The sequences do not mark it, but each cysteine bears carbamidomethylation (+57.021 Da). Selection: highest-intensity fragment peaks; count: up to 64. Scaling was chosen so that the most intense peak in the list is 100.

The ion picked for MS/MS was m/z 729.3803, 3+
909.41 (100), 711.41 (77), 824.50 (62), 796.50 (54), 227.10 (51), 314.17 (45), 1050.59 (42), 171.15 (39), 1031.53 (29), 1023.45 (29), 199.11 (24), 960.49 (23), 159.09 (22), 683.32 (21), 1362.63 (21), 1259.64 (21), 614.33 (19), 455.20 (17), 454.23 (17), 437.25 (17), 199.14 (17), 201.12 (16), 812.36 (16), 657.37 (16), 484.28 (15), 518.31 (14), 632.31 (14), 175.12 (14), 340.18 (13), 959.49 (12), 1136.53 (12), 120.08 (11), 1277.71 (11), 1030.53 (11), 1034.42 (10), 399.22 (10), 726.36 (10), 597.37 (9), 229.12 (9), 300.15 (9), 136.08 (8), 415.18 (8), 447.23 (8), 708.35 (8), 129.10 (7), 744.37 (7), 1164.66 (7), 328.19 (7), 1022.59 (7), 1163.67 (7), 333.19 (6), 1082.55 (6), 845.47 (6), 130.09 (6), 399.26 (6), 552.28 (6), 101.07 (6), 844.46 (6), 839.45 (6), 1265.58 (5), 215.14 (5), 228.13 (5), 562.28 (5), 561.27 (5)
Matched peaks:
- 175.12: y(1) +R
- 437.25: y(3) +VY
- 552.28: y(4) +D
- 683.32: y(5) +M
- 812.36: y(6) +E
- 909.41: y(7) +P
- 455.20: y(7)++
- 1023.45: y(8) +N
- 1136.53: y(9) +L
- 1265.58: y(10) +E
- 1362.63: y(11) +P
- 484.28: b(4)
- 597.37: b(5) +I
- 711.41: b(6) +N
- 824.50: b(7) +I
- 1050.59: b(9) +PE
- 1163.67: b(10) +L
- 1277.71: b(11) +N
- 796.50: a(7)
- 1022.59: a(9)
- 199.11: int. PE-CO
- 201.12: int. DI-CO
- 227.10: int. PE
- 228.13: int. IN
- 229.12: int. DI
- 328.19: int. VDI
- 340.18: int. IPE
- 454.23: int. NIPE
- 136.08: Imm-Y
Shortlist:
1) LRVDINIPELNPEMDVYR, probability 99%
Chemical formula: C96H156N26O30S
Explained intensity: 61%
Cleavages seen: 13 of 17
Stretches of unproven order: L1-D4, V16-Y17
Apparently also in the isolation window: VVDLADIVANNWK (2+, m/z 728.89): b(2) 199.14, b(3) 314.17, y(2) 333.19, y(3) 447.23, y(4) 561.27, y(5) 632.31, y(7) 844.46, y(8) 959.49, y(9) 1030.53

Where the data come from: Sample conditions: organism: Arabidopsis thaliana; strain: Col-0; material: purified chloroplasts from rosette leaves; time: about 9 weeks after sowing; medium: potting mix, short day (10 h light); extract: PreOmics iST lysis, S-trap tryptic digest. Digestion protease: trypsin. Instrument: Q Exactive HF, HCD.